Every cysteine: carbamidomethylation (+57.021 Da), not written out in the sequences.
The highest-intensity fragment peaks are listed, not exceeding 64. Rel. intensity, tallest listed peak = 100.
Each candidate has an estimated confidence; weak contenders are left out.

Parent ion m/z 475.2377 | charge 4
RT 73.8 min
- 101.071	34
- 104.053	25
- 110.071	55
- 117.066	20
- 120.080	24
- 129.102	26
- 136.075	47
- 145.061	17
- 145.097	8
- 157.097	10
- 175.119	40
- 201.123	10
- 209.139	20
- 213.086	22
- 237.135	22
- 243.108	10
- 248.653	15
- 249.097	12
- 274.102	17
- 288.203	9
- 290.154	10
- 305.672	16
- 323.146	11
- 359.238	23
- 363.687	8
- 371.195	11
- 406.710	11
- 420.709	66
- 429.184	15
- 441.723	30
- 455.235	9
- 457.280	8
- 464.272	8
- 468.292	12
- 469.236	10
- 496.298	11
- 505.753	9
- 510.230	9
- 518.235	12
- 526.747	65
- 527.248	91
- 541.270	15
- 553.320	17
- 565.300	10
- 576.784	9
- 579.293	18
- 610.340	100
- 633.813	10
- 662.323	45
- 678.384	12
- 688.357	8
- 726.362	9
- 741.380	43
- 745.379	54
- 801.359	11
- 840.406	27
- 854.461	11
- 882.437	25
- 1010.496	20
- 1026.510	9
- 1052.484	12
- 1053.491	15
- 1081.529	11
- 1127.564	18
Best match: SGVYQHVTGDLMGGHAIR [99%]
Mods: none; Formula: C81H128N26O25S; Monoisotopic mass: 1896.9265 Da; Explained intensity: 40%; Source protein: Cathepsin B (CTSB, A1E295); Protein positions: 264-281; Protein's organism: Sus scrofa; Observed mass: 1896.922 Da
Assignments: y1 at 175.119, y2 at 288.203, y3 at 359.238, y4 at 496.298, y4^2 at 248.653, y5 at 553.320, y6 at 610.340, y6^2 at 305.672, y7 at 741.380, y7^2 at 371.195, y8 at 854.461, y10 at 1026.510, y11 at 1127.564, y13^3 at 455.235, b2 at 145.061, a2 at 117.066, internal-TGD at 274.102, internal-GGHA at 323.146, Q immonium at 101.071, M immonium at 104.053, H immonium at 110.071, Y immonium at 136.075
Probable co-eluting peptide: VGGQAGAHGAEALER, charge 3, m/z 474.91; its peaks: b2 at 157.097, b7 at 541.270, y6 at 688.357, y7 at 745.379, y8 at 882.437, y10 at 1010.496, y11 at 1081.529

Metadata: Source species: Sus scrofa domesticus. Protein digestion was performed with trypsin. Setup: Q Exactive HF, HCD.